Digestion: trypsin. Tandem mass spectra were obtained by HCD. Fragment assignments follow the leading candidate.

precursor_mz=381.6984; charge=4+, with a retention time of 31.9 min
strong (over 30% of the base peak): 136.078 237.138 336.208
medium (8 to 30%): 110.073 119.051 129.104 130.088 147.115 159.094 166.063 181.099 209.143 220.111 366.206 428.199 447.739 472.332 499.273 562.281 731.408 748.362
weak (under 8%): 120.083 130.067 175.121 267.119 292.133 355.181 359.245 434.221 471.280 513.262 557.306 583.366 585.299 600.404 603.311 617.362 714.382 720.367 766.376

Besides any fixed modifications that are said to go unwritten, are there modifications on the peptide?
No, nothing to report.

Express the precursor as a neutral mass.
Using (m/z − 1.00728) × 4, the mass is 1522.764 Da.

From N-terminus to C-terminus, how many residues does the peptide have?
Number of residues: 11.

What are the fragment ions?
147.12 y1 +K
617.36 y4 +RQW
731.41 y5 +N
366.21 y5^2
447.74 y6^2 +Y
513.26 y7^2 +M
237.14 b2 +VH
336.21 b3 +V
499.27 b4 +Y
355.18 b8^3
129.10 y1-18
130.09 y1-17
714.38 y5-17
209.14 a2
471.28 a4
434.22 int(YNR)
562.28 int(YNRQ)
585.30 int(NRQW)
110.07 imm(H)
136.08 imm(Y)
159.09 imm(W)

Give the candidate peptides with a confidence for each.
VHVYMYNRQWK
Match probability: 99%

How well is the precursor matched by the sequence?
Calculation gives m/z 381.6949, hence an error of +9.3 ppm.

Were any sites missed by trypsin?
The count is 1, after R8.